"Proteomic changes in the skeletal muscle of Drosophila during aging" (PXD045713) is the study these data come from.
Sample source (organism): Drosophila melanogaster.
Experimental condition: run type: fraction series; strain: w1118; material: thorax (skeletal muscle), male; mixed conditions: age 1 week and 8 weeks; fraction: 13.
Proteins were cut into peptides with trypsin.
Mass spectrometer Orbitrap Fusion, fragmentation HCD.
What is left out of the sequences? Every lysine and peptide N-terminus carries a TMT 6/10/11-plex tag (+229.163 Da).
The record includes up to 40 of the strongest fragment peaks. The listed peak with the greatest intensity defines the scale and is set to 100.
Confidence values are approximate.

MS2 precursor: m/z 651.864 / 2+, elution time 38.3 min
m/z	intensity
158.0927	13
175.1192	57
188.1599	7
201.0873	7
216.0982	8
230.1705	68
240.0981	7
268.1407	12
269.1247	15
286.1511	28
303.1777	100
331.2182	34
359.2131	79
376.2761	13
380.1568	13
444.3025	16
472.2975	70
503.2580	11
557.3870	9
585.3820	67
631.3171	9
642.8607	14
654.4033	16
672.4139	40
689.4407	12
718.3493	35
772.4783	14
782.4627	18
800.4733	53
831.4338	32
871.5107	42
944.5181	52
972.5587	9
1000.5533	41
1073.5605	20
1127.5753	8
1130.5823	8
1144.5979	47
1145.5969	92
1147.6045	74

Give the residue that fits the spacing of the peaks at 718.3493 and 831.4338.
The spacing of 113.0845 matches leucine or isoleucine (L/I), whose residue mass is 113.0841.

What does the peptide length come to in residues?
9 amino acid residues.

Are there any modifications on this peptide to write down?
No reportable modification.

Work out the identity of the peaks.
y1-17 158.0927
y1 175.1192
internal AE 201.0873
internal SQ 216.0982
cleaved tag 230.1705
y2-17 286.1511
y2 303.1777
a1 331.2182
b1 359.2131
a2 444.3025
b2 472.2975
y4 503.2580
a3 557.3870
b3 585.3820
y5 631.3171
precursor-18^2 642.8607
b4-18 654.4033
b4 672.4139
y6 718.3493
a5 772.4783
b5-18 782.4627
b5 800.4733
y7 831.4338
b6 871.5107
y8 944.5181
a7 972.5587
b7 1000.5533

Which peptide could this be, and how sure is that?
ELLSQAEQR, 99%

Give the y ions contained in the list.
y1, y2, y4, y5, y6, y7 and y8.

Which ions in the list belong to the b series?
b1, b2, b3, b4, b5, b6 and b7.

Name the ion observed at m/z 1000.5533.
That's b7 at m/z 1000.5533, in other words the first 7 residues (ELLSQAE), charge 1+.